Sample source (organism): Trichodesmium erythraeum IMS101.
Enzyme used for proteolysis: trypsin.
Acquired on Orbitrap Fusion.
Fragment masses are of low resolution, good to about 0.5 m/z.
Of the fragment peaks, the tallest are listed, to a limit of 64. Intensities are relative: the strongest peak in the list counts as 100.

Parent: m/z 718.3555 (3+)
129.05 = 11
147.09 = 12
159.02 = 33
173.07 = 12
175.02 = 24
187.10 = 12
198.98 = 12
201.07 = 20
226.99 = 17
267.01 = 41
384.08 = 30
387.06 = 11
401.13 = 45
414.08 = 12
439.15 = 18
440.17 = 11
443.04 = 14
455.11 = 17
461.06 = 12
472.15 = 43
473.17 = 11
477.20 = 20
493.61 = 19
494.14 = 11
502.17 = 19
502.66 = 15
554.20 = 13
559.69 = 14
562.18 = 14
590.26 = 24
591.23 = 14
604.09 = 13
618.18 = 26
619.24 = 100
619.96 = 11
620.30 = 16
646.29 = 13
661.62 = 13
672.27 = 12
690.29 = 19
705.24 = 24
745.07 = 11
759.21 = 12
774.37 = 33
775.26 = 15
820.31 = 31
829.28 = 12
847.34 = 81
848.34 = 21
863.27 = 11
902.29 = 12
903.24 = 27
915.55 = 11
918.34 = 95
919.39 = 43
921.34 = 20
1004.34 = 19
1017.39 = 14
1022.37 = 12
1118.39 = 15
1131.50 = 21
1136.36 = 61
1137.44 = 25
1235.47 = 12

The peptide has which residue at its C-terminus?
R, that is, arginine.

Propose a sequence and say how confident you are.
HEPLLDDTTNVAEVFAPER
Assignment confidence: 0.99
Close rivals: none

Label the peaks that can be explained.
y1 at 175.02, y3++ at 201.07, b2 at 267.01, y3-NH3 at 384.08, y3 at 401.13, y4-NH3 at 455.11, b8++ at 461.06, y4 at 472.15, y4 isotope at 473.17, b4 at 477.20, b9-H2O++ at 502.66, b10-H2O++ at 559.69, b5 at 590.26, b11++ at 618.18, y5 at 619.24, b6 at 705.24, b7 at 820.31, y7 at 847.34, y7 isotope at 848.34, y8 at 918.34, y8 isotope at 919.39, b8 at 921.34, y9 at 1017.39, b9 at 1022.37, b10-H2O at 1118.39, y10 at 1131.50, b10 at 1136.36, b10 isotope at 1137.44, b11 at 1235.47

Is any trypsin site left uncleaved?
No, none.

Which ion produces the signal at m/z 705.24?
Ion: b6. m/z: 705.24. Corresponds to the first 6 residues (HEPLLD), charge 1+.

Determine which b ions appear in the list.
b2, b4, b5, b6, b7, b8, b9, b10 and b11.

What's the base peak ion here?
m/z 619.24 is labelled y5, which refers to the last 5 residues (FAPER), charge 1+.